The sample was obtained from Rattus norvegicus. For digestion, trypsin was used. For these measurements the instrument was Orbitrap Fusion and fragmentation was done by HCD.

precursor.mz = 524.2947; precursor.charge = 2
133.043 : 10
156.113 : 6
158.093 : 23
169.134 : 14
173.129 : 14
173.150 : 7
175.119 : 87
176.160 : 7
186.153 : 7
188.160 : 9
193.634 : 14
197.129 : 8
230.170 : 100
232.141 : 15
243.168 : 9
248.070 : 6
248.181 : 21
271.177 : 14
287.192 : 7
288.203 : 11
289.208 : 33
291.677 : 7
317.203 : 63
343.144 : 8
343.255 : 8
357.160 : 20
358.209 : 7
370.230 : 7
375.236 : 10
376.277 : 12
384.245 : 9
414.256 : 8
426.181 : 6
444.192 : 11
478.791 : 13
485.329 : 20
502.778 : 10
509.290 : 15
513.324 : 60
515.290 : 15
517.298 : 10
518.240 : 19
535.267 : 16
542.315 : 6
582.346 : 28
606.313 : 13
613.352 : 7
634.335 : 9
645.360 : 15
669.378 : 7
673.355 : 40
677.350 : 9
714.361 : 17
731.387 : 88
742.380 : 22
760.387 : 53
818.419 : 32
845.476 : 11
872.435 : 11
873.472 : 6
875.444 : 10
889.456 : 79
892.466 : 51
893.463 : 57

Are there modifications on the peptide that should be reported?
The answer is yes: a TMT 6/10/11-plex tag on the N-terminus and carbamidomethylation on C4.

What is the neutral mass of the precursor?
Take the m/z, subtract 1.00728, multiply what remains by 2, and you get 1046.575 Da.

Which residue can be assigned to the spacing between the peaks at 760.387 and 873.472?
The distance between the peaks is 113.085, which fits the residue mass of leucine or isoleucine (L/I), 113.084.

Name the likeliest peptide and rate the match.
1. [+229.1629]-SPVC[+57.0215]SLR, 99%

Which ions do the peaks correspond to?
Imm-C(cam) 133.04
y1-NH3 158.09
internal PV-CO 169.13
y1 175.12
internal PV 197.13
whole tag 230.17
internal C[+57.0215]S 248.07
y2-NH3 271.18
y2 288.20
a1 289.21
b1 317.20
internal PVC[+57.0215] 357.16
y3-NH3 358.21
y3 375.24
b2 414.26
internal PVC[+57.0215]S 444.19
a3 485.33
b3 513.32
prec-H2O^2+ 515.29
y4-NH3 518.24
y4 535.27
y5 634.34
a4 645.36
b4 673.36
y6-NH3 714.36
y6 731.39
b5-H2O 742.38
b5 760.39
a6 845.48
b6 873.47